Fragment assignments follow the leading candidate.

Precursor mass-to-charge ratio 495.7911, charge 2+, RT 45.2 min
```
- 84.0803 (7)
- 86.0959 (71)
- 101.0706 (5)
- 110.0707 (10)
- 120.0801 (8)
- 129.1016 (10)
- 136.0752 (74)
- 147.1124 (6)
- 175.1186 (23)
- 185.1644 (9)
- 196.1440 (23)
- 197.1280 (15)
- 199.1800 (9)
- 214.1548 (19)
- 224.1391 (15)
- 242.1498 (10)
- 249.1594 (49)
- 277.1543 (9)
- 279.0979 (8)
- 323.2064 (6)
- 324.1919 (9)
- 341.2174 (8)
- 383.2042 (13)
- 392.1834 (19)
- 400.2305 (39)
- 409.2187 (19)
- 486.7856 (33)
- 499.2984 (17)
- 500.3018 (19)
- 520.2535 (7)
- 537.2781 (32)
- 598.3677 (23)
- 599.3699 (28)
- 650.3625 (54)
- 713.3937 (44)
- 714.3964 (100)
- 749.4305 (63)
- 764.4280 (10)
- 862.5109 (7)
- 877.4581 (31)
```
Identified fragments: 86.0959 [imm L/I] | 101.0706 [a1] | 136.0752 [imm Y] | 175.1186 [y1] | 214.1548 [a2] | 224.1391 [b2-H2O] | 242.1498 [b2] | 323.2064 [b3-H2O] | 324.1919 [b3-NH3] | 341.2174 [b3] | 409.2187 [y3] | 486.7856 [precursor-H2O++] | 520.2535 [y4-NH3] | 537.2781 [y4] | 650.3625 [y5] | 749.4305 [y6] | 862.5109 [y7]
Putative peptide: QLVLQYAR - 99%
Mods: none
Matched intensity: 47%
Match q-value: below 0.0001
Source protein: HEAT repeat-containing protein (TGME49_229180, A0A125YUH4)
Order taken from the database: Y6-A7
Looks chimeric with: LYDVVPGAR, 2+, precursor 495.27. Ions: 277.1543 [b2] | 392.1834 [b3] | 400.2305 [y4] | 499.2984 [y5] | 598.3677 [y6] | 713.3937 [y7]

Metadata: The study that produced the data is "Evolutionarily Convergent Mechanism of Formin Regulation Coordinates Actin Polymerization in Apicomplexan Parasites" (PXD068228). Material from Toxoplasma gondii ME49 was analysed. Conditions of this sample: strain: ME49; extract: in-gel tryptic digest. Digested with trypsin. The spectra were recorded on Orbitrap Eclipse.